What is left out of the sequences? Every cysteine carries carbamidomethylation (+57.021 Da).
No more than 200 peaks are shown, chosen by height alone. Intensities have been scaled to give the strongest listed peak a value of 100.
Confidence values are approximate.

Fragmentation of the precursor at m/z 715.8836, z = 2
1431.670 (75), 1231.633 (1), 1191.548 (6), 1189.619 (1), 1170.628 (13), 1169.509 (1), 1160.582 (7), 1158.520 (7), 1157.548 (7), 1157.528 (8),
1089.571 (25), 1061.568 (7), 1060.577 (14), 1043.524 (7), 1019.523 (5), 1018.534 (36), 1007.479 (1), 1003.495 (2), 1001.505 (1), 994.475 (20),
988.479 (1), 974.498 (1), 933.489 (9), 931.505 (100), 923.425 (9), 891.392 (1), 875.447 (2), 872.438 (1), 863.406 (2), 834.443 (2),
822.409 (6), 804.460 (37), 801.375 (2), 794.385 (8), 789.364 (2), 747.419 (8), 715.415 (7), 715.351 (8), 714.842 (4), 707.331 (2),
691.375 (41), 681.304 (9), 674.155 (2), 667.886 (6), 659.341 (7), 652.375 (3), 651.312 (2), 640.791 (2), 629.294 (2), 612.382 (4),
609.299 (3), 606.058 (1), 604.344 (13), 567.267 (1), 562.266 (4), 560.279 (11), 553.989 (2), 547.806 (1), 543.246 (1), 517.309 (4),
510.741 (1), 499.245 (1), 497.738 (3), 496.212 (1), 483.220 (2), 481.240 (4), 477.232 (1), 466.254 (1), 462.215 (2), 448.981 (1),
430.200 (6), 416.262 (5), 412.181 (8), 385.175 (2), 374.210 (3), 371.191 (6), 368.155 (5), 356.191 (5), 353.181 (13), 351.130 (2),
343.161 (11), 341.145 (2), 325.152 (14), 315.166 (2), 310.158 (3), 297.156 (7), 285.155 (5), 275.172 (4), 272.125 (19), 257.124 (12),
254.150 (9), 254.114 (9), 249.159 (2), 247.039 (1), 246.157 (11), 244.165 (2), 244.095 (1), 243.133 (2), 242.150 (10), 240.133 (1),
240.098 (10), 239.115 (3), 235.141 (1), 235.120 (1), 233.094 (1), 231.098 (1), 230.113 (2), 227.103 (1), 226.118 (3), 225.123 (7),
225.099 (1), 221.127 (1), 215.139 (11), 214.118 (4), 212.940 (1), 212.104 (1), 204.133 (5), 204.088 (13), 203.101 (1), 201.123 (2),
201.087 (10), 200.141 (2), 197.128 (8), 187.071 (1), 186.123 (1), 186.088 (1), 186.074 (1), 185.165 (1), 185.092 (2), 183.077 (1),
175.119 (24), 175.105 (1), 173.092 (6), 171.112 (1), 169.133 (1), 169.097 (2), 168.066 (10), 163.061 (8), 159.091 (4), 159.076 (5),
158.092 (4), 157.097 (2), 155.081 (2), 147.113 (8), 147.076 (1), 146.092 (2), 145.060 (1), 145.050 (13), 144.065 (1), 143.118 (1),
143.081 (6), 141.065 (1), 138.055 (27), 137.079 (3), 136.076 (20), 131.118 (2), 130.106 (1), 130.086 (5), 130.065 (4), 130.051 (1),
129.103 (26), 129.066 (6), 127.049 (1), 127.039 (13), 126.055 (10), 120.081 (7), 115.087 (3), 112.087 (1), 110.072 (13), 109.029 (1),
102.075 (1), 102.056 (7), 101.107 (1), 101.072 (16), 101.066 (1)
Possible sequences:
1. ELQQQLSSTAVAR: 0.99
Mods: none
Formula: C59H103N19O22
Monoisotopic mass: 1429.7525 Da
Cleavages seen: 9 of 12
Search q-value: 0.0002
From protein: Uncharacterized protein (Tb05.1P6.910, Q57ZN8)
Residues whose order the peaks leave open: E1-L2, A10-V11
Identified fragments:
y1 175.119
y2 246.157
y4 416.262
y5 517.309
y6 604.344
y7 691.375
y8 804.460
y10 1060.577
b2 243.133
b3 371.191
y1-NH3 158.092
y11-H2O 1170.628
b2-H2O 225.123
b3-H2O 353.181
b4-H2O 481.240
b5-H2O 609.299
a1 102.056
a2 215.139
internal AVA 242.150
immonium Q 101.072
immonium R-NH3 112.087
immonium Q M+1 102.075

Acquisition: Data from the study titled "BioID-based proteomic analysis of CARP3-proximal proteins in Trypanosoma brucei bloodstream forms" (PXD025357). Sample origin: Trypanosoma brucei. Sample conditions: material: cells; time: bloodstream form. The protein sample was treated with trypsin for digestion. Instrument of acquisition: Q Exactive. The peak lists were processed by MaxQuant, which moves fragments of known charge to their 1+ m/z.